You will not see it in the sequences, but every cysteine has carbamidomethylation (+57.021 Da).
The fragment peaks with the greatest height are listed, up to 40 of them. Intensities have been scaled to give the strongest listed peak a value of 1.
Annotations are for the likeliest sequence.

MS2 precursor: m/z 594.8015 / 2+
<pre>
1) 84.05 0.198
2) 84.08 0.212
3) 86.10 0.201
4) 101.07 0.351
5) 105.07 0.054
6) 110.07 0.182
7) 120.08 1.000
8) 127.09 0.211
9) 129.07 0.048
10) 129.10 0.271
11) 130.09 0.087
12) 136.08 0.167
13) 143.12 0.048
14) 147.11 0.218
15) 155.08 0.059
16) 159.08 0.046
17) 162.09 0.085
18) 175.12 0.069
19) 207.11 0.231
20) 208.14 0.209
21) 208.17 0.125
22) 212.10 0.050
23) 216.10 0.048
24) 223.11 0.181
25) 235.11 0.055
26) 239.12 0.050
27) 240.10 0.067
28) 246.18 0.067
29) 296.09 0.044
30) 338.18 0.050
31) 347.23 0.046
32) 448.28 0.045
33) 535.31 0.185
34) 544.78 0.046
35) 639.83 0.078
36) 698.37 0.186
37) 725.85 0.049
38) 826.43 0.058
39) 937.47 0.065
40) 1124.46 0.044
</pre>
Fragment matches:
y1 +K	147.11
y2 +V	246.18
y3 +T	347.23
y4 +T	448.28
y5 +S	535.31
y6 +Y	698.37
y7 +Q	826.43
b2 +FS	235.11
y1-H2O	129.10
y1-NH3	130.09
y8-NH3	937.47
a2	207.11
SQ internal	216.10
immonium Q-NH3	84.05
immonium K-NH3	84.08
immonium Q	101.07
immonium F	120.08
immonium Y	136.08
Peptide call: FSQQYSTTVK
Confidence: 99%
Mods: none
Monoisotopic mass: 1187.5823 Da
Mass error: +5.2 ppm
Source protein: Microtubule actin crosslinking factor 1 (MACF1, A0ABI8AGN4)
Residues: 1371-1380
Organism: Felis catus
Observed mass: 1187.588 Da
Order taken from the database: F1-S2

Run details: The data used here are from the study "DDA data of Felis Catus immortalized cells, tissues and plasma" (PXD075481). Sample source (organism): Felis catus. Sample conditions: material: brain tissue; health: healthy. Proteins were subjected to digestion with trypsin. MS/MS on Q Exactive HF, fragmentation by HCD.